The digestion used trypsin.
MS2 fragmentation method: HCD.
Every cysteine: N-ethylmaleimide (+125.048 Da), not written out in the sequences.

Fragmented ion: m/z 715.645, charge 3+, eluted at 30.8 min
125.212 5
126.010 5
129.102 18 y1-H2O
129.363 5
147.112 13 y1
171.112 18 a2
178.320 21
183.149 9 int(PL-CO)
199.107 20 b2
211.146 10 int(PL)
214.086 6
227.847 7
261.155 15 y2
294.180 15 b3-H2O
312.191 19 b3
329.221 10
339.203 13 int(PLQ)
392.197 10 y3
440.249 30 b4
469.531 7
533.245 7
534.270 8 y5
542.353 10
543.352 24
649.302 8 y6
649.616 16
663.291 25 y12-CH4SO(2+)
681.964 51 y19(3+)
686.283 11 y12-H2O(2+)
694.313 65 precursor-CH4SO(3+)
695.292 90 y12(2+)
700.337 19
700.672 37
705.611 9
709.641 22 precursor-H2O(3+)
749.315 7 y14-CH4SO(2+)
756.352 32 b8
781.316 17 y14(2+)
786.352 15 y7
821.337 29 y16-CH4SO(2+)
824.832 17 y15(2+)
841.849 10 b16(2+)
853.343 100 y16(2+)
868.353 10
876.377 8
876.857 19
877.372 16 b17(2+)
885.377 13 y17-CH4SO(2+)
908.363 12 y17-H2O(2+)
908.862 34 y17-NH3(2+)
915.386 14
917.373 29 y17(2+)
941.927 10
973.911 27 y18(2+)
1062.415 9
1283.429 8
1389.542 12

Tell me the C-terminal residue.
Lysine [K].

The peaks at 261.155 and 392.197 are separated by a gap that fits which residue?
The separation is 131.042, consistent with methionine (M) at residue mass 131.040.

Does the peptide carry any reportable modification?
Yes, modified as follows: oxidation on M12.

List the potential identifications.
TPLQGSGDPTEM[Oxidation]EHDAAMNK (very strong, 99%)